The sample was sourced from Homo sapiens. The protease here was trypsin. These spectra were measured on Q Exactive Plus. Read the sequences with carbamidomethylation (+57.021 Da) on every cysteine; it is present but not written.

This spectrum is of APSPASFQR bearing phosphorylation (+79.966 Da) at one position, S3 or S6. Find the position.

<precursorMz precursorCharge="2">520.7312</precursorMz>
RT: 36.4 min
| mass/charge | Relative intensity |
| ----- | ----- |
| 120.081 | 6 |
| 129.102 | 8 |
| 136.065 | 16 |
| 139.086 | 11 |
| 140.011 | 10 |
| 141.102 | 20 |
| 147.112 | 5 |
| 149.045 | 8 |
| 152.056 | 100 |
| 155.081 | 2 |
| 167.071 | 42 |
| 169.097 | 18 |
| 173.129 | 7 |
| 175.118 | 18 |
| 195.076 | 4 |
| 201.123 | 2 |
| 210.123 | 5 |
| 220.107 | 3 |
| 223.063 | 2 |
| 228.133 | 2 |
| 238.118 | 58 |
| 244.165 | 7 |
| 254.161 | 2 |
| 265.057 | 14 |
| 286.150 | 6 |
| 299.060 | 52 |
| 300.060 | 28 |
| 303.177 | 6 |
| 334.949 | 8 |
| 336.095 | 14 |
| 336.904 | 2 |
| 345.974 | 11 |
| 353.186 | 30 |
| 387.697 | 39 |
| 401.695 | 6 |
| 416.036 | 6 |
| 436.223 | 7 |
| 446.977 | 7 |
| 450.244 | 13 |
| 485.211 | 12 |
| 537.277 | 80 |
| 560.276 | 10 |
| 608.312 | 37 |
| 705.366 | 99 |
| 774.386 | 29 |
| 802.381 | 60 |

The modification resides on S3; written in full, APS(ph)PASFQR. The modification must be on S3, not on S6, to fit y4 at 537.277, y5 at 608.312 and y6 at 705.366.

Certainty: very high
Explained peaks:
imm(F) 120.08
a2 141.10
b2 169.10
y1 175.12
b3-H3PO4 238.12
internal-PS(ph) 265.06
y2-NH3 286.15
y2 303.18
b3 336.10
y6^2 353.19
y7-H3PO4^2 387.70
y8-H3PO4^2 436.22
y3 450.24
y8^2 485.21
y4 537.28
y5 608.31
y6 705.37
y7-H3PO4 774.39